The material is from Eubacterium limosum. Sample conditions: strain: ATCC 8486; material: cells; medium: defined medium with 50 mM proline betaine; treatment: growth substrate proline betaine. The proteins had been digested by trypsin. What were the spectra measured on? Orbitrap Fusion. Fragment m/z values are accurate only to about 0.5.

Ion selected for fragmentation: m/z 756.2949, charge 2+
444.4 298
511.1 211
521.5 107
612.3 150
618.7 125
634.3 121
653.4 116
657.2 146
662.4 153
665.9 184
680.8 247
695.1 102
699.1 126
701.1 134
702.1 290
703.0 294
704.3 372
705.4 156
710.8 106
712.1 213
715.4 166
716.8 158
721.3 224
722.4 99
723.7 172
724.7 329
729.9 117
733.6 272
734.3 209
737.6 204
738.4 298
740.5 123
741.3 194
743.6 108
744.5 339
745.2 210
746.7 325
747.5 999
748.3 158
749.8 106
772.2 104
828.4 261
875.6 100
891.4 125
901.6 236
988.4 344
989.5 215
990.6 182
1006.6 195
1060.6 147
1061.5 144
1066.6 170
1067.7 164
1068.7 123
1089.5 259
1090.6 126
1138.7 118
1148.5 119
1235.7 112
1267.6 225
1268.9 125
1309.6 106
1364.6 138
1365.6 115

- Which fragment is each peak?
  - y4, 511.1
- y5, 612.3
- y6, 772.2
- y7, 901.6
- y8, 988.4
- y9, 1089.5
- y11++, 662.4
- b7, 740.5
- b10, 1148.5
- precursor-H2O++, 747.5
- y8 iso1, 989.5
- y9 iso1, 1090.6

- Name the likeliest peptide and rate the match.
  {"STSFTSEC[Carbamidomethyl]TM[Oxidation]C[Carbamidomethyl]GK": "99%"}

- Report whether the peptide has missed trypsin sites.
  No missed cleavages.

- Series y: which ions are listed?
  y4, y5, y6, y7, y8, y9 and y11.

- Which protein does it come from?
  5-hydroxybenzimidazole synthase BzaA (bzaA, A0A0K1TPY7), residues 401 to 413 (not unique: other genes encoding it, 3).

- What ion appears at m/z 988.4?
  That's y8 at m/z 988.4, in other words the last 8 residues (SECTMCGK), charge 1+.